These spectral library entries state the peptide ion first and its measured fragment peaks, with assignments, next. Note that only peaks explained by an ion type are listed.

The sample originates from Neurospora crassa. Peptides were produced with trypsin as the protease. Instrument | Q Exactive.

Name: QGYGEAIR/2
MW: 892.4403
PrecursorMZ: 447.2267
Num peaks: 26
101.071 134 a1
102.056 49 immonium E
136.076 999 immonium Y
158.093 120 a2
168.077 317 b2-H2O
169.061 54 b2-NH3
175.120 624 y1
185.129 49 int(AI)
186.089 59 b2
187.072 155 int(GE)
258.109 49 int(GEA)
271.177 95 y2-NH3
288.203 100 y2
332.125 60 b3-NH3
342.213 30 y3-NH3
359.241 422 y3
389.144 33 b4-NH3
438.221 158 parent-H2O^2
470.266 33 y4-H2O
488.286 175 y4
517.202 60 b5-H2O
527.293 41 y5-H2O
545.305 631 y5
588.237 49 b6-H2O
708.368 260 y6
765.385 157 y7
Chance of being right: 99%

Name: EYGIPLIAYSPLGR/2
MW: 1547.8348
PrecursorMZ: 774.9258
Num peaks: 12
136.076 363 immonium Y
175.120 353 y1
232.141 184 y2
265.119 350 a2
275.103 999 b2-H2O
293.114 169 b2
350.136 308 b3
442.277 124 y4
495.295 152 y9^2
763.413 216 y7
876.492 136 y8
1086.634 343 y10
Chance of being right: 99%

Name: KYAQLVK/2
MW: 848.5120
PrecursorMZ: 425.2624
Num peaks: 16
101.072 126 immonium Q
129.103 999 y1-H2O
130.087 284 y1-NH3
136.076 288 immonium Y
147.113 262 y1
246.181 110 y2
274.154 28 b2-H2O
313.187 171 int(AQL)
341.221 26 int(QLV)
359.265 92 y3
363.166 226 int(YAQ)
474.235 95 b4-NH3
487.329 28 y4
558.360 145 y5
587.316 50 b5-NH3
721.421 176 y6
Chance of being right: 99%

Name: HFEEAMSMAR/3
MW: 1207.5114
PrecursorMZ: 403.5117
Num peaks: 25
102.056 219 immonium E
104.054 749 immonium M
110.072 610 immonium H
112.088 119 immonium R-NH3
120.081 405 immonium F
158.093 253 y1-NH3
175.120 903 y1
191.085 199 int(MS-CO)
219.081 163 int(MS)
229.131 163 y2-NH3
246.157 303 y2
249.124 55 int(FE-CO)
257.140 303 a2
277.119 110 int(FE)
285.135 612 b2
360.171 97 y3-NH3
377.196 218 y3
396.168 553 b3-H2O
414.179 149 b3
464.230 999 y4
543.222 344 b4
577.263 43 y5-H2O
586.262 50 a5
595.270 215 y5
614.257 238 b5
Chance of being right: 99%